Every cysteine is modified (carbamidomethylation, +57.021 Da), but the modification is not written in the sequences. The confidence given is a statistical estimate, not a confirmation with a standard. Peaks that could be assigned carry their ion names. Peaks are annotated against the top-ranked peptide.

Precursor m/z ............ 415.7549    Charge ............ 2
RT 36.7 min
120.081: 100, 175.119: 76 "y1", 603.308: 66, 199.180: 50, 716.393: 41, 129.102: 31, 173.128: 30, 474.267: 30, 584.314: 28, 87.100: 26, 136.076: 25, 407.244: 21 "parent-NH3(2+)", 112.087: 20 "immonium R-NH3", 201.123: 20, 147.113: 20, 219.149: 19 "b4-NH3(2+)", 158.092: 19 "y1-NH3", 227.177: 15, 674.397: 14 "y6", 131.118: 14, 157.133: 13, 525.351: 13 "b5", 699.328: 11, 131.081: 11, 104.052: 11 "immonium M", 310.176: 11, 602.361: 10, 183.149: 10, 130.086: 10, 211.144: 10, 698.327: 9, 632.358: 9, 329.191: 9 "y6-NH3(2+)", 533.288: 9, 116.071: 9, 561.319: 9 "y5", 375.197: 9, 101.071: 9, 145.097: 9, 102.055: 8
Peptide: RLALAMR [99%]
Formula: C35H67N13O8S; Explained intensity: 24%; Cleavages seen: 4 of 6; Protein: Small ribosomal subunit protein uS7 (rpsG, Q1LI28); Residues: 96-102; Observed mass: 829.495 Da

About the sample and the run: Biological source: Cupriavidus metallidurans CH34. Sample conditions: medium: Tris-buffered mineral salt medium with sodium gluconate. The protease used was trypsin. Tandem mass spectra were obtained on Orbitrap Exploris 480 by means of HCD fragmentation.